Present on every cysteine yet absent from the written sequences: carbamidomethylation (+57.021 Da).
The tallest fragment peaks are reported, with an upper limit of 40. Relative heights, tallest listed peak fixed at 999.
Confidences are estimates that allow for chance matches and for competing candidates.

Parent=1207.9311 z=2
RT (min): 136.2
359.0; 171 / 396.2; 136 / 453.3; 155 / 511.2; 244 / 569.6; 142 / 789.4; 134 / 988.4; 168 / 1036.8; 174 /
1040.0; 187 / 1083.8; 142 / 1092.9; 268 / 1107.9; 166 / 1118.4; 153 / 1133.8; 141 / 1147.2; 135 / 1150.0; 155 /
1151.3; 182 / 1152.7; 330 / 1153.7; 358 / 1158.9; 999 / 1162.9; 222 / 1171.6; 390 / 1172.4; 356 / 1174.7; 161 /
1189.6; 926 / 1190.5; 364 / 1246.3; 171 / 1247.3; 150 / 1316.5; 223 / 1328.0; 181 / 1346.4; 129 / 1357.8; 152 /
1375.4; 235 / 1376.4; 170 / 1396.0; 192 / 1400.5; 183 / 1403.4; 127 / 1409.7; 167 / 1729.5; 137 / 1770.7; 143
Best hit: MYHHEDDTNSDMNSDDDMSR (uncertain, 60%)
Observed mass: 2413.848 Da
Peak labels: none

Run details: enzyme=trypsin. Mass spectrometer: Orbitrap Fusion. Fragmentation method: CID. The fragment scans are low resolution (about ±0.5 m/z).